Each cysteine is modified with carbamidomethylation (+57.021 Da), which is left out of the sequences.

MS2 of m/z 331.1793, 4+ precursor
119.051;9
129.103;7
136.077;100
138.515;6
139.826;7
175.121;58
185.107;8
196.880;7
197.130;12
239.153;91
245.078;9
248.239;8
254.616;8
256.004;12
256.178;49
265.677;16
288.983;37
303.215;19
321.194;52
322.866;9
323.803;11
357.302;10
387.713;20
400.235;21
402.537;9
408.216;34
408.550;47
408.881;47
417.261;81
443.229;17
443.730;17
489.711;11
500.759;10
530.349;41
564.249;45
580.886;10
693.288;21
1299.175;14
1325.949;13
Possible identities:
1. VRYEDEINKR, high
Modifications: none; Formula: C56H92N18O19; Intensity explained: 76%; Cleavages seen: 7 of 9; Protein match: Keratin, type II cytoskeletal 75 (KRT75, O95678); Position in protein: 237-246; Organism: Homo sapiens; Residues the ladder does not order: Y3-E4, D5-E6
Marked peaks: {"y1": 175.121, "y2": 303.215, "y3": 417.261, "y4": 530.349, "y4^2+": 265.677, "y6^2+": 387.713, "y9^3+": 408.216, "b2": 256.178, "y3-NH3": 400.235, "y5-H2O^2+": 321.194, "y7-H2O^2+": 443.229, "b2-NH3": 239.153, "internal ED": 245.078, "internal RYED": 564.249, "imm. Y": 136.077, "y9^3+ 13C": 408.550, "y9^3+ 13C2": 408.881, "y7-H2O^2+ 13C": 443.730}

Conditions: The sample analysed here came from Homo sapiens. Digestion of the proteins employed trypsin. Note that fragmentation was by HCD.